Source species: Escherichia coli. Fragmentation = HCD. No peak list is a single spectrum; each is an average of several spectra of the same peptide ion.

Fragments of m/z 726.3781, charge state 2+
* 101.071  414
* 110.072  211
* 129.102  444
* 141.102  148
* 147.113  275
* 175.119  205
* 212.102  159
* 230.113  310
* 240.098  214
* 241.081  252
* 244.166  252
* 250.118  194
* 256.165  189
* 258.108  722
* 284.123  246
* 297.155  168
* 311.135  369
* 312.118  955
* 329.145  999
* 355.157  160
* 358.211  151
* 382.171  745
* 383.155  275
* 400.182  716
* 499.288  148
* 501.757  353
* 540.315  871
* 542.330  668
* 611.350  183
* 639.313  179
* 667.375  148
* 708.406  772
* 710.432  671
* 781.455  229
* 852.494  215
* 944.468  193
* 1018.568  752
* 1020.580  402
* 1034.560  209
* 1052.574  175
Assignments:
| m/z | ion |
|---|---|
| 147.113 | y1 +K |
| 542.330 | y6 |
| 781.455 | y9 +APA |
| 852.494 | y10 +A |
| 1052.574 | y12 +P(+31.99)A |
| 258.108 | b2 +QE |
| 329.145 | b3 +A |
| 400.182 | b4 +A |
| 129.102 | y1-18 |
| 240.098 | b2-18 |
| 241.081 | b2-17 |
| 311.135 | b3-18 |
| 312.118 | b3-17 |
| 382.171 | b4-18 |
| 383.155 | b4-17 |
| 101.071 | a1 |
| 230.113 | a2 |
| 297.155 | internal-PAAG |
Leading candidate: QEAAP(+31.99)AAAPAPAAGVK
Conf.: 0.99
Other contenders: none found
Calculated mass: 1450.7416 Da
Intensity explained: 55%
Bond coverage: 7 of 15
Protein match: Dihydrolipoyllysine-residue acetyltransferase component of pyruvate dehydrogenase complex (aceF, P06959)
Taxon: Escherichia coli